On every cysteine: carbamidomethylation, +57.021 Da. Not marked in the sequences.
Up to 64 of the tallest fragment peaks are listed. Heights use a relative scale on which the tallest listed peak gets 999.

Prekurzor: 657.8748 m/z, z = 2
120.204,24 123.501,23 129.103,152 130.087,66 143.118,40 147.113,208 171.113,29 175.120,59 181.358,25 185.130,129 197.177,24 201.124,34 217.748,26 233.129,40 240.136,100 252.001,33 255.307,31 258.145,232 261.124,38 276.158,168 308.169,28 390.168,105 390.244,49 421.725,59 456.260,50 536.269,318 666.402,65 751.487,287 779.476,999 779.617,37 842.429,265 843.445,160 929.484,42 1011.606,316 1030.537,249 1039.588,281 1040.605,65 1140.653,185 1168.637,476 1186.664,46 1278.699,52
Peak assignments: y(1)+ 147.113, y(2)+ 276.158, y(4)+ 536.269, b(2)+ 171.113, b(4)+ 456.260, b(6)+ 666.402, b(7)+ 779.476, b(7)++ 390.244, b(9)+ 1039.588, b(10)+ 1168.637, y(1)-H2O+ 129.103, y(1)-NH3+ 130.087, y(2)-H2O+ 258.145, a(2)+ 143.118, a(7)+ 751.487, a(9)+ 1011.606, internal PY-CO 233.129, internal PY 261.124, internal PYE 390.168
Suggested sequence: VAERPLLPYEK - 99%
Formula: C61H99N15O17
Calculated mass: 1313.7343 Da
Share of listed intensity explained: 70%
Backbone bonds with an ion: 6 of 10
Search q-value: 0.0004
Source protein: CCA tRNA nucleotidyltransferase 1, mitochondrial-like (LOC113506729, A0A7E5WYV7)
Protein positions: 352-362
Organism: Trichoplusia ni

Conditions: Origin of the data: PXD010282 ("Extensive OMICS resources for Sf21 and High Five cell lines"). The study's record names Spodoptera frugiperda and Trichoplusia ni. Recorded for this sample: strain: High Five; material: cells; extract: tryptic peptides, high pH reversed-phase prefractionated; method: MaxQuant Andromeda peak list, HCD FTMS. Peptides were generated by digestion with trypsin. The software merged each recognised isotope cluster into one peak at charge 1.